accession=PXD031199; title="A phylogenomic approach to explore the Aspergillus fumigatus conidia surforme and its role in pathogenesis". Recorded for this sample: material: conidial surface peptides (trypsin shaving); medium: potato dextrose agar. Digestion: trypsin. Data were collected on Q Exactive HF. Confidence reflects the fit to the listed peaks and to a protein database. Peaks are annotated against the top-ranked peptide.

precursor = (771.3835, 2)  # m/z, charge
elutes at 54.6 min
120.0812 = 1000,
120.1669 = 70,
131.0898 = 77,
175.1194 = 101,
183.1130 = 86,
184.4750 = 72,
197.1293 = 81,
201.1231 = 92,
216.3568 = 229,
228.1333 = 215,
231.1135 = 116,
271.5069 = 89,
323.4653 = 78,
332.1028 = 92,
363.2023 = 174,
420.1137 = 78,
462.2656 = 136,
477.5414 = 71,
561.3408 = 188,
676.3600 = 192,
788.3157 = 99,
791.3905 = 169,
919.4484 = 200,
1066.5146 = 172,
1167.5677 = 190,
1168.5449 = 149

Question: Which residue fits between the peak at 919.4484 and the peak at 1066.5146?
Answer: Observed difference: 147.0662. Matching residue: phenylalanine (F). Residue mass: 147.0684.

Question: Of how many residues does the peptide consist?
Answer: It has 14 residues.

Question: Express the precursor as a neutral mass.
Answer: Evaluating 2 × (m/z − 1.00728) gives 1540.752 Da.

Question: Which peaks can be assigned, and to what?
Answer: {"y1": 175.1194, "y3": 363.2023, "y4": 462.2656, "y5": 561.3408, "y6": 676.3600, "y7": 791.3905, "y8": 919.4484, "y9": 1066.5146, "y10": 1167.5677, "b3": 228.1333, "int VT-H2O": 183.1130, "int VT": 201.1231, "imm(F)": 120.0812}

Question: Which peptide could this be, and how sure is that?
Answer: {"GGLFTFQDDVVTSR": "firm"}

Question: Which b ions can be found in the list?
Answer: b3.

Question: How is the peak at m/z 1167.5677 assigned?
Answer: What appears at m/z 1167.5677 is y10, namely the last 10 residues (TFQDDVVTSR), charge 1+.

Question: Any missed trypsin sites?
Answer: Count: 0.

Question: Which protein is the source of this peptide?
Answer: Uncharacterized protein (CNMCM8927_008510, A0AAN5YMA9, Aspergillus lentulus), residues 277 to 290 (other genes whose proteins hold it: 2).